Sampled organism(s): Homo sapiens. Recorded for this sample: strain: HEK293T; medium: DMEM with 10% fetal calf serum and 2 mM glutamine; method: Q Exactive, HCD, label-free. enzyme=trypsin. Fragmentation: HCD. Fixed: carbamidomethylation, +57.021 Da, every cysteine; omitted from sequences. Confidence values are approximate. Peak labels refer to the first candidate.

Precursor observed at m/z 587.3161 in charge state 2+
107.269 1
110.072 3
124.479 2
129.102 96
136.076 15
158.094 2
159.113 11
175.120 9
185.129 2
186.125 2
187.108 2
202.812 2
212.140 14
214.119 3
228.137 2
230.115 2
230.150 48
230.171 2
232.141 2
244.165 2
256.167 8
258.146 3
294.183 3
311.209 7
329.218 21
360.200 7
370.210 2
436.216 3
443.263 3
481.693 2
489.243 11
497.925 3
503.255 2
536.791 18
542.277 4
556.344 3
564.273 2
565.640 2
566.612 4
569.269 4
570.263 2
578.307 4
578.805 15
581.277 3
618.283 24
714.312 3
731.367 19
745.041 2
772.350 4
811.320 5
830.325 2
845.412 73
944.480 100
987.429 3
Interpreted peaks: 158.094 y1-NH3, 175.120 y1, 186.125 internal-VN-CO, 212.140 b2-H2O, 214.119 internal-VN, 230.150 b2, 232.141 y2, 311.209 b3-H2O, 329.218 b3, 360.200 y3, 443.263 b4, 489.243 y4, 536.791 y9²⁺, 556.344 b5, 578.307 parent-H2O²⁺, 578.805 parent-NH3²⁺, 618.283 y5, 731.367 y6, 845.412 y7, 944.480 y8
ID: TKVNLEEQGR 99%
Modified residues: none; Molecular formula: C48H84N16O18; Monoisotopic mass: 1172.6149 Da; Matched intensity: 65%; Backbone bonds with an ion: 9 of 9; Source protein: Histone-lysine N-methyltransferase SETD2 (SETD2, Q9BYW2); Organism: Homo sapiens; Neutral mass: 1172.618 Da; Residues whose order the peaks leave open: none